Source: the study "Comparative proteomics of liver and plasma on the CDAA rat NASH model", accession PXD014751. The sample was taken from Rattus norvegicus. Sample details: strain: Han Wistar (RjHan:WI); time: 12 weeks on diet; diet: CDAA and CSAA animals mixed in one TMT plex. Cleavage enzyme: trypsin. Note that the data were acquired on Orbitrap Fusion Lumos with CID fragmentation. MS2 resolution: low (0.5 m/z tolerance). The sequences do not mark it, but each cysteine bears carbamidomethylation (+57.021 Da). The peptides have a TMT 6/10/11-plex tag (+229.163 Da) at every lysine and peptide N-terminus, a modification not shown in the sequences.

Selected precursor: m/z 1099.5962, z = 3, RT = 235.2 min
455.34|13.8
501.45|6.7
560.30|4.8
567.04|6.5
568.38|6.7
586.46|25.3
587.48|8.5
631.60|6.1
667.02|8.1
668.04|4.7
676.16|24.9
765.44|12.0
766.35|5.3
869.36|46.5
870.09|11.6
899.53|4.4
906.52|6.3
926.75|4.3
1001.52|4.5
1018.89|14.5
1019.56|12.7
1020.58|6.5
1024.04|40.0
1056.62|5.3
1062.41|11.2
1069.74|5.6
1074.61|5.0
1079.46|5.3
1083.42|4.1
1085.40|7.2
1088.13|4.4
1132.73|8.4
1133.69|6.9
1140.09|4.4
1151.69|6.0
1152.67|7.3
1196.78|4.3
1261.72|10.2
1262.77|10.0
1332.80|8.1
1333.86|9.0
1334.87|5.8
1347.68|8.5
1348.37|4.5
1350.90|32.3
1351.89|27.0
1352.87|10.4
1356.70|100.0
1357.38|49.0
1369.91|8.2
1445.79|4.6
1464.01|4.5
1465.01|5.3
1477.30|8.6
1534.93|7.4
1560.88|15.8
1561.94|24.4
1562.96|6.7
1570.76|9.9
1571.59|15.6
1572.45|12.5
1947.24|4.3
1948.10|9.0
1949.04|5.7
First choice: DGSASGTTLLEALDCILPPTRPTDKPL - confident
PTMs: only the fixed ones
Mass error: -2.2 ppm
Bond coverage: 12 of 26
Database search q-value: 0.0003
Measured neutral mass: 3295.767 Da
Peptide ends: one end was not made by the enzyme
Order not fixed by the main ion series: D1-A4, S5-T8, A12-L13, C15-I16, P18-R21, P22-D24, P26-L27
Peaks accounted for: 560.30 [b4], 568.38 [y3-H2O], 586.46 [y3], 587.48 [y3+i], 667.02 [b12^2 or y10-H2O^2], 676.16 [y10^2], 869.36 [y13^2], 899.53 [y6], 906.52 [b8], 926.75 [y14^2], 1001.52 [b9-H2O], 1018.89 [y16^2], 1019.56 [b9], 1020.58 [b9+i], 1024.04 [b25^3], 1083.42 [y17^2], 1132.73 [b10], 1133.69 [b10+i], 1261.72 [b11], 1262.77 [b11+i], 1332.80 [b12 or y10-H2O], 1333.86 [y10-NH3], 1334.87 [y10-NH3+i], 1347.68 [b24-H2O^2 or b24-NH3^2], 1350.90 [y10], 1351.89 [y10+i], 1445.79 [b13], 1464.01 [y11], 1534.93 [b25^2], 1560.88 [b14], 1948.10 [y15-NH3], 1949.04 [y15-NH3+i]